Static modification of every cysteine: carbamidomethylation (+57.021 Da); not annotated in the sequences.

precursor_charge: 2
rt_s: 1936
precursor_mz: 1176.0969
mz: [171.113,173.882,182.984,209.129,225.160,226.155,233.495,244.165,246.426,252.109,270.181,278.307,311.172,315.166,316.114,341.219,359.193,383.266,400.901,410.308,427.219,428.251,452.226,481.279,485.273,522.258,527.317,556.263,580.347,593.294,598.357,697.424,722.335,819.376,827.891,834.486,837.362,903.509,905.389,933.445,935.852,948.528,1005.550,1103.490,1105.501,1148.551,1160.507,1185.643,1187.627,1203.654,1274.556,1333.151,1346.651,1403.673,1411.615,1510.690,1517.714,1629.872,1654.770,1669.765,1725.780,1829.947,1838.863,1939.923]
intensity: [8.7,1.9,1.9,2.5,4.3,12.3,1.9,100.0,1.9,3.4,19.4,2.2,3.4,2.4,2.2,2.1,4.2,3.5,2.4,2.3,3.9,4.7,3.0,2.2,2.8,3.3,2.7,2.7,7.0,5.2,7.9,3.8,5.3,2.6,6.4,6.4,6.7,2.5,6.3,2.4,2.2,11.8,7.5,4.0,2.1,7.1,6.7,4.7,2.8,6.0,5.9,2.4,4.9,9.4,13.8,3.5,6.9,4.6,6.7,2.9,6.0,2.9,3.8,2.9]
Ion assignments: 244.165 is y2 +PK, 359.193 is y3 +D, 522.258 is y4 +Y, 593.294 is y5 +A, 722.335 is y6 +E, 837.362 is y7 +D, 1148.551 is y10 +PTI, 1346.651 is y12 +PT, 1403.673 is y13 +G, 1517.714 is y14 +N, 1654.770 is y15 +H, 827.891 is y15++, 171.113 is b2 +AV, 270.181 is b3 +V, 383.266 is b4 +L, 527.317 is b6 +GS, 598.357 is b7 +A, 697.424 is b8 +V, 834.486 is b9 +H, 948.528 is b10 +N, 1005.550 is b11 +G, 1203.654 is b13 +PT, 1629.872 is b17, 1829.947 is b19 +EA, 226.155 is y2-H2O, 819.376 is y15-NH3++, 580.347 is b7-H2O, 1185.643 is b13-H2O, 252.109 is internal HN, 315.166 is internal GSAV, 316.114 is internal DEA, 427.219 is internal PTID, 556.263 is internal PTIDE
Hits:
1. AVVLGSAVHNGPTPTIDEAYDPK, 0.99
PTMs: none
Theoretical neutral mass: 2350.1805 Da
Mass error: -0.5 ppm
Backbone bonds with an ion: 16 of 22
Protein: arginine deiminase (Fjoh_0366, A5FN10)
Species: Flavobacterium johnsoniae
Measured neutral mass: 2350.179 Da
Residues whose order the peaks leave open: A1-V2, G5-S6, P12-T13, P14-I16, P22-K23

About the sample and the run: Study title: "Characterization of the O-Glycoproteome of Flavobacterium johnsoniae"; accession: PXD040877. Taxon: Flavobacterium johnsoniae UW101. Conditions of this sample: strain: UW101; extract: SDS-PAGE gel bands, trypsin digest. Proteolysis: trypsin. The data come from Orbitrap Fusion Lumos.